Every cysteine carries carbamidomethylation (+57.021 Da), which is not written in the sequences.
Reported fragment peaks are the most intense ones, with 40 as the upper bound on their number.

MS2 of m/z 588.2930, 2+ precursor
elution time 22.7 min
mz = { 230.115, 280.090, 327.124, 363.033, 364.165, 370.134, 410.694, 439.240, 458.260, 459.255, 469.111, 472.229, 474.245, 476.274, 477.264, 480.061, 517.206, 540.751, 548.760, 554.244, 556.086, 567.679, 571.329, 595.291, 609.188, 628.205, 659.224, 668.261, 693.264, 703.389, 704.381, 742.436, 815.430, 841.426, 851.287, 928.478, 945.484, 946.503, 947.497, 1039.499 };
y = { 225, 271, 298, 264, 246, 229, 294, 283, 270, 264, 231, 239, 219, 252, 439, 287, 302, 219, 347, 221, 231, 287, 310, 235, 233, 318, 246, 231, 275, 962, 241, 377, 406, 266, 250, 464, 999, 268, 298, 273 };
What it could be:
* TENQNLETVK (65%)
* something unlisted (35%)
Precursor neutral mass: 1174.571 Da
Peaks accounted for:
* 327.124 = b(3)-18
* 458.260 = y(4)-18
* 476.274 = y(4)
* 703.389 = y(6)
* 928.478 = y(8)-17
* 945.484 = y(8)

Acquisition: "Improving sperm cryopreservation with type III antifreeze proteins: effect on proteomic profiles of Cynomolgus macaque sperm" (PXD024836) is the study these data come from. Conditions of this sample: organism: Macaca fascicularis; material: sperm. The digestion used trypsin. Data were collected on timsTOF Pro.